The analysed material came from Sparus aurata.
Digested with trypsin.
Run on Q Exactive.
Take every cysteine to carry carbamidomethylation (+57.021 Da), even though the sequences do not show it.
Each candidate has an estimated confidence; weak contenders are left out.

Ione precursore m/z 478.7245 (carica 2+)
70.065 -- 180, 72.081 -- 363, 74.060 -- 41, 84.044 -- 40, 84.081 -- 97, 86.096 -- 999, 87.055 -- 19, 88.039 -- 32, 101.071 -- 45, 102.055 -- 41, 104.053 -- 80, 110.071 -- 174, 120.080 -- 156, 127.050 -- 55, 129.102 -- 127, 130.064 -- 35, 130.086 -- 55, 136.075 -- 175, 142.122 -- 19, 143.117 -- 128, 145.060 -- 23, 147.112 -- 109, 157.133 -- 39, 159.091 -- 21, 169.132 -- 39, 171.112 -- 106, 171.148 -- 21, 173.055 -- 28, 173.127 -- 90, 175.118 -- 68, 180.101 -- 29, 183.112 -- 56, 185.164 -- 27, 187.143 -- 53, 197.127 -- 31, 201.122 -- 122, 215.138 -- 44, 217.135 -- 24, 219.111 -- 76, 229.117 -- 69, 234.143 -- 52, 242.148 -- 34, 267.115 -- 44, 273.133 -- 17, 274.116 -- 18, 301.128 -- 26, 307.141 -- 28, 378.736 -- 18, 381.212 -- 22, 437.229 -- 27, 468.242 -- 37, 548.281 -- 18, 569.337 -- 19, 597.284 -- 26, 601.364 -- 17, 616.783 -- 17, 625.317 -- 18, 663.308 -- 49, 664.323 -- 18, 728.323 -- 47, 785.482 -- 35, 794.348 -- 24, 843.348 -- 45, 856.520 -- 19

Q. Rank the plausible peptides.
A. LDMESFSK
P(correct): 99%
Other candidates: none

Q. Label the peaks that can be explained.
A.
84.044	immonium E-H2O
84.081	immonium K-NH3
86.096	immonium L/I
88.039	immonium D
102.055	immonium E
104.053	immonium M
120.080	immonium F
129.102	y1-H2O
130.086	y1-NH3
147.112	y1
201.122	a2
229.117	b2
234.143	y2
381.212	y3
468.242	y4
597.284	y5
728.323	y6
843.348	y7

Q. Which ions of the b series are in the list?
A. b2.

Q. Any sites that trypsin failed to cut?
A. Missed cleavages: none.

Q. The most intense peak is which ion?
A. The ion at m/z 86.096 is immonium L/I, corresponding to the immonium ion of leucine or isoleucine.

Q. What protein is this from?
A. VWFD domain-containing protein (A0A671UB16), residues 182 to 189.